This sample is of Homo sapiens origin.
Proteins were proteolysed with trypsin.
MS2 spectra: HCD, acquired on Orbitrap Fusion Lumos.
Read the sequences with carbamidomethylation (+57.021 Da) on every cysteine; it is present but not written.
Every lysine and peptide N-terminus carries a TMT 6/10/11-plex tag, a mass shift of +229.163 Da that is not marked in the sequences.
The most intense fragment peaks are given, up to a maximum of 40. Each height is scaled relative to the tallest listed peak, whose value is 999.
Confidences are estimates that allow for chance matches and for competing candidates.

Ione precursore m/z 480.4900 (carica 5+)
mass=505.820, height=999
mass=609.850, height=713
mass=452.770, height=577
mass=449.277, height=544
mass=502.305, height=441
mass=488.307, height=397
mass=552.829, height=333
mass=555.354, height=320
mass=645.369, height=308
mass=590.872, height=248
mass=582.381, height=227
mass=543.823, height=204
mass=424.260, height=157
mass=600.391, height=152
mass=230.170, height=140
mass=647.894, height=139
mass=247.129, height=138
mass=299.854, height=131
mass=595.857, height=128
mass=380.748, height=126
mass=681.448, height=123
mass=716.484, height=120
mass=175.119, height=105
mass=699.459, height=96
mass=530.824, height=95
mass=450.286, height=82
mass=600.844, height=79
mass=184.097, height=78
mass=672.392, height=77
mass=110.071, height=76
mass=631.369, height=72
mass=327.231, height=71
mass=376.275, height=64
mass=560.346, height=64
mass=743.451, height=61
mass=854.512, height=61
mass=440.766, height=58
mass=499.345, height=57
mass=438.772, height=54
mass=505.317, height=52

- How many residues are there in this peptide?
  Peptide length = 15 residues.

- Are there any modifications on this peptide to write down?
  No modification to report.

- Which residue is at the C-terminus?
  Arginine [R].

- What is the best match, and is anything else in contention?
  KMEGVTNAVLHEVKR (99%)

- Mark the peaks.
  110.071 → immonium H
175.119 → y1
230.170 → cleaved tag
299.854 → y5+++
380.748 → y4++
424.260 → b3++
440.766 → y5-NH3++
449.277 → y5++
452.770 → b4++
502.305 → b5++
505.820 → y6++
543.823 → b6-H2O++
552.829 → b6++
555.354 → y7++
590.872 → y8++
600.844 → b7-H2O++
609.850 → b7++
645.369 → b8++
647.894 → y9++

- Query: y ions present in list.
  y1, y4, y5, y6, y7, y8 and y9.